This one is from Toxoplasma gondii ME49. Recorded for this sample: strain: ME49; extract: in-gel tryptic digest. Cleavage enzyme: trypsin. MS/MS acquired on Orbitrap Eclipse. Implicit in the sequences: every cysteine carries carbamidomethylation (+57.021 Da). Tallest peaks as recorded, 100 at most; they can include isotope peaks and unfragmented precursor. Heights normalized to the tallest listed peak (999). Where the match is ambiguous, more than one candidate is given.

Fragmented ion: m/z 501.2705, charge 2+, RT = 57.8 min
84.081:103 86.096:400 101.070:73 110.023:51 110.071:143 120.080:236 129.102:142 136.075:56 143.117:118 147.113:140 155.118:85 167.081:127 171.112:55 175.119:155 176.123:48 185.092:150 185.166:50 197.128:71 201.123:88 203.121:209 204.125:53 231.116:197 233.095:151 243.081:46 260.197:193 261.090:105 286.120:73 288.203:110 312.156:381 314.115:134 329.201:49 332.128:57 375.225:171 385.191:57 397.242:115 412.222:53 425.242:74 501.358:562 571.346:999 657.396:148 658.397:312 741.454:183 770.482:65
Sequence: EMAVPVDLK
Conf.: high
PTMs: none
Molecular formula: C44H76N10O14S
Calculated mass: 1000.5263 Da
Precursor error: +0.1 ppm
Intensity explained: 52%
Observed mass: 1000.526 Da
Peak annotations:
- 84.08: imm(K-NH3)
- 86.10: imm(L/I)
- 129.10: y1-H2O
- 143.12: AV-CO internal
- 147.11: y1
- 171.11: AV internal
- 197.13: VP internal
- 233.10: a2
- 243.08: b2-H2O
- 260.20: y2
- 261.09: b2
- 312.16: PVD internal
- 314.12: b3-H2O
- 332.13: b3
- 375.23: y3
- 425.24: PVDL internal
- 571.35: y5
- 741.45: y7